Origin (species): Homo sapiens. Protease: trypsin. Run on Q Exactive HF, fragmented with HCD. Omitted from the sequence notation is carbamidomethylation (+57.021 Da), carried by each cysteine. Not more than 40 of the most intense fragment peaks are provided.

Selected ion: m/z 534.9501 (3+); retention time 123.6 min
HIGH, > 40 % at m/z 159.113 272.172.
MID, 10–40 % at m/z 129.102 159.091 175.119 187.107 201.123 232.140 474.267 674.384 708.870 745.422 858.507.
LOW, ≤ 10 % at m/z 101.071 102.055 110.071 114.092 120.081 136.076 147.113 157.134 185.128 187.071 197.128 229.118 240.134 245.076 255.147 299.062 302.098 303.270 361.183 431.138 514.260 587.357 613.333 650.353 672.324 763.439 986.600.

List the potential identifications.
SVGEDEKLASLLEGR (almost certain, 99%)

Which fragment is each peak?
102.055 -> immonium E; 157.134 -> LA-CO internal; 159.113 -> a2+; 175.119 -> y1+; 185.128 -> LA internal; 187.071 -> GE internal; 187.107 -> b2+; 201.123 -> SL internal; 232.140 -> y2+; 245.076 -> ED internal; 302.098 -> GED internal; 361.183 -> y3+; 431.138 -> GEDE internal; 474.267 -> y4+; 587.357 -> y5+; 674.384 -> y6+; 708.870 -> y13++; 745.422 -> y7+; 858.507 -> y8+; 986.600 -> y9+
Probable co-eluting peptide: KQQEVVQIDQFLK (3+), giving 147.113 -> y1+; 514.260 -> b4+; 613.333 -> b5+; 650.353 -> y5+; 763.439 -> y6+